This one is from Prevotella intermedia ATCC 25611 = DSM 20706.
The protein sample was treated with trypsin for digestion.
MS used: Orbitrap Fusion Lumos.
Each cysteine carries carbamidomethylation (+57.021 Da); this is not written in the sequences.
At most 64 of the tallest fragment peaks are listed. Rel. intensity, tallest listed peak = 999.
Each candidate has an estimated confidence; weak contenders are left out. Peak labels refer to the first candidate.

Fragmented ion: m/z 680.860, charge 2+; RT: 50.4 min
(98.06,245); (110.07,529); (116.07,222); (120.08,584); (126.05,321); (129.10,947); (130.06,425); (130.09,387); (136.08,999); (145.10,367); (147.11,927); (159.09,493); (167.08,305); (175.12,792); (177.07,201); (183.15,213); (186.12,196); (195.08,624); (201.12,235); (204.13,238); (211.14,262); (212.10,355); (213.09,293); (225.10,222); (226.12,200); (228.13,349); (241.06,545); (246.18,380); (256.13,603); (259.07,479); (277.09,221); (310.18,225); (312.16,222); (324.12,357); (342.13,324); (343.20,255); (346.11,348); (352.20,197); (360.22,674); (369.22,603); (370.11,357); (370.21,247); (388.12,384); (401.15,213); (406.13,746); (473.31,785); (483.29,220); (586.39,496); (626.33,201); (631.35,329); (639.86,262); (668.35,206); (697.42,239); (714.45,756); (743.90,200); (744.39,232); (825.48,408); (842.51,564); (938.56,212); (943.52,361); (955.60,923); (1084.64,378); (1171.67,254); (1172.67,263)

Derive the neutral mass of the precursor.
Using (m/z − 1.00728) × 2, the mass is 1359.705 Da.

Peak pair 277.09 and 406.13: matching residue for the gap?
That is a gap of 129.04, so it matches glutamate (E) (residue mass 129.04).

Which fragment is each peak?
147.11 [y1+ +K] | 246.18 [y2+ +V] | 360.22 [y3+ +N] | 473.31 [y4+ +L] | 586.39 [y5+ +L] | 714.45 [y6+ +Q] | 842.51 [y7+ +Q] | 955.60 [y8+ +L] | 1084.64 [y9+ +E] | 1171.67 [y10+ +S] | 277.09 [b2+ +[+42.0106]-M[+15.9949]S] | 406.13 [b3+ +E] | 129.10 [y1-H2O+] | 130.09 [y1-NH3+] | 343.20 [y3-NH3+] | 697.42 [y6-NH3+] | 825.48 [y7-NH3+] | 938.56 [y8-NH3+] | 213.09 [b2-CH4SO+] | 259.07 [b2-H2O+] | 342.13 [b3-CH4SO+] | 388.12 [b3-H2O+] | 370.21 [internal LQQ] | 483.29 [internal LQQL] | 1172.67 [y10+ isotope]

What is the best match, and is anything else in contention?
[+42.0106]-M[+15.9949]SELQQLLNVK, probability 0.90

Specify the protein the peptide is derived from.
Deoxyribonuclease HsdR (CTM58_00670, A0A2M8TS53), residues 342 to 352; the same sequence is also encoded elsewhere (other genes: 8).

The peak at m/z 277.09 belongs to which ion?
The m/z 277.09 peak is b2+, meaning the first 2 residues (MS), charge 1+.

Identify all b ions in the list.
b2 and b3.

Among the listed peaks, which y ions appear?
y1, y2, y3, y4, y5, y6, y7, y8, y9 and y10.